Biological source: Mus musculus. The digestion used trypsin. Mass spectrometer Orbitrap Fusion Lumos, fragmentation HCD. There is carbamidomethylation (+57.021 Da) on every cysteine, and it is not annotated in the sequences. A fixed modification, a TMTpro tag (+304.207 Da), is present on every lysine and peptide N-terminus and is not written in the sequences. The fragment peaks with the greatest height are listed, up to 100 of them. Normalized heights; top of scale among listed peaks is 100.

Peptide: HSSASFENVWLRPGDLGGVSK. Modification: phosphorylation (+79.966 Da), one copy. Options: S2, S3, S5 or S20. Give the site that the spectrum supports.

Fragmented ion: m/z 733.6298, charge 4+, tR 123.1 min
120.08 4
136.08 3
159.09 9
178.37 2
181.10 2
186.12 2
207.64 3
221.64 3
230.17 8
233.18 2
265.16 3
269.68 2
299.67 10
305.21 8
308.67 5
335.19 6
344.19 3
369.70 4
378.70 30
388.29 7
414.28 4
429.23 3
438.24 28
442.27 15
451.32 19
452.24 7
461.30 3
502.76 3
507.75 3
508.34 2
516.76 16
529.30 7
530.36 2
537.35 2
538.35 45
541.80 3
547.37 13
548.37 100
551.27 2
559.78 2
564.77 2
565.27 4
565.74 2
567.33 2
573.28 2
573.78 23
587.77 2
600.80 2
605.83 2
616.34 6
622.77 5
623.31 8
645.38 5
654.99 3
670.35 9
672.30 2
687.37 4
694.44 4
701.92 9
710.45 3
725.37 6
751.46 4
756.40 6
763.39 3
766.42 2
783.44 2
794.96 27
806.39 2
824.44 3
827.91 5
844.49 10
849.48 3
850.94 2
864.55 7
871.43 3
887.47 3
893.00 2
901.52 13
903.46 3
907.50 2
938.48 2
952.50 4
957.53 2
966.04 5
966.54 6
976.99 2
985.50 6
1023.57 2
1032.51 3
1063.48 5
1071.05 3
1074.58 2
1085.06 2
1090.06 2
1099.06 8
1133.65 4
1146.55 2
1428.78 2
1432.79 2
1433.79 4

The site is S5: HSSAS[Phospho]FENVWLRPGDLGGVSK. Looking at b3^2 at 308.67, b3 at 616.34 and b4 at 687.37, the match is with S5, not with S3. The fragment evidence, b3^2 at 308.67, b2 at 529.30 and b3 at 616.34, agrees with S5 but not with S2. S5 accounts for y2 at 538.35, y12^2 at 794.96 and y14^2 at 901.52, which S20 cannot do.

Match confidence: very high
Peaks accounted for: 120.08 -> immonium F, 159.09 -> immonium W, 221.64 -> b1^2, 265.16 -> b2^2, 269.68 -> y2^2, 299.67 -> b3-H2O^2, 305.21 -> cleaved tag, 308.67 -> b3^2, 335.19 -> b4-H2O^2, 344.19 -> b4^2, 378.70 -> b5-H3PO4^2, 414.28 -> a1, 442.27 -> b1, 451.32 -> y1, 452.24 -> b6-H3PO4^2, 516.76 -> b7-H3PO4^2, 529.30 -> b2, 538.35 -> y2, 565.74 -> b7^2, 567.33 -> y9^2, 573.78 -> b8-H3PO4^2, 616.34 -> b3, 622.77 -> b8^2, 623.31 -> b9-H3PO4^2, 645.38 -> y10^2, 672.30 -> b9^2, 687.37 -> b4, 694.44 -> y4, 701.92 -> y11^2, 751.46 -> y5, 756.40 -> b5-H3PO4, 794.96 -> y12^2, 844.49 -> y13^2, 850.94 -> b12-H3PO4^2, 864.55 -> y6, 893.00 -> y14-NH3^2, 901.52 -> y14^2, 903.46 -> b6-H3PO4, 957.53 -> y15-NH3^2, 966.04 -> y15^2, 966.54 -> y15^2 isotope, 985.50 -> b15-H3PO4^2, 1032.51 -> b7-H3PO4, 1099.06 -> b18-H3PO4^2, 1133.65 -> y9, 1146.55 -> b8-H3PO4